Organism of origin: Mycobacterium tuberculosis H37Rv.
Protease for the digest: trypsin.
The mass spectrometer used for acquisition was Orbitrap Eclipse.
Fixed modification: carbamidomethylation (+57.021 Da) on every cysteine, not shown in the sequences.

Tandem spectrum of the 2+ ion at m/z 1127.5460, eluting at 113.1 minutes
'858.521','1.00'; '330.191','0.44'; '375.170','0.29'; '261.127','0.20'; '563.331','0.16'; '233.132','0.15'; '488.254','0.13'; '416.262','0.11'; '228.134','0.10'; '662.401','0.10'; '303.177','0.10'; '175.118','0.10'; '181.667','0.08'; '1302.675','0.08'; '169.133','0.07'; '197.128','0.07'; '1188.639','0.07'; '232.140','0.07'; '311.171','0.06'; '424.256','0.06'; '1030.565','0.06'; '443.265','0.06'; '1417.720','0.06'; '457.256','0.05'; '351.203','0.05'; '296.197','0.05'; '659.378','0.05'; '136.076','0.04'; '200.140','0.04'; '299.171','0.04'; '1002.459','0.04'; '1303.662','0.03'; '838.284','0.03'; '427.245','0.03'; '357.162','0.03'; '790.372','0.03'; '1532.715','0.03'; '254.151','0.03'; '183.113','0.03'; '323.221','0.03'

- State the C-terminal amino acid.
  Arginine (R)

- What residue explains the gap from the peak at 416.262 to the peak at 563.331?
  The distance between the peaks is 147.069, which fits the residue mass of phenylalanine (F), 147.068.

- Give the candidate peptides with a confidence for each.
  M(+15.99)INLAYDDNGTGDPVVFIAGR (confident)

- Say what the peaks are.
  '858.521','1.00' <y8+>; '330.191','0.44' <?>; '375.170','0.29' <b3+>; '261.127','0.20' <b2+>; '563.331','0.16' <y5+>; '233.132','0.15' <a2+>; '488.254','0.13' <b4+>; '416.262','0.11' <y4+>; '228.134','0.10' <IN internal>; '662.401','0.10' <y6+>; '303.177','0.10' <y3+>; '175.118','0.10' <y1+>; '181.667','0.08' <?>; '1302.675','0.08' <y13+>; '169.133','0.07' <?>; '197.128','0.07' <b2-CH4SO+>; '1188.639','0.07' <y12+>; '232.140','0.07' <y2+>; '311.171','0.06' <b3-CH4SO+>; '424.256','0.06' <b4-CH4SO+>; '1030.565','0.06' <y10+>; '443.265','0.06' <PVVF internal>; '1417.720','0.06' <y14+>; '457.256','0.05' <?>; '351.203','0.05' <?>; '296.197','0.05' <PVV internal>; '659.378','0.05' <?>; '136.076','0.04' <Imm-Y>; '200.140','0.04' <IN-CO internal>; '299.171','0.04' <NLA internal>; '1002.459','0.04' <b9-CH4SO+>; '1303.662','0.03' <?>; '838.284','0.03' <?>; '427.245','0.03' <?>; '357.162','0.03' <b3-H2O+>; '790.372','0.03' <?>; '1532.715','0.03' <?>; '254.151','0.03' <?>; '183.113','0.03' <?>; '323.221','0.03' <?>

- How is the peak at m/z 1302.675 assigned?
  m/z 1302.675 is due to y13+, that is, the last 13 residues (NGTGDPVVFIAGR), charge 1+.

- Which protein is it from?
  Putative non-heme bromoperoxidase BpoC (bpoC, P9WNH1), residues 1 to 21.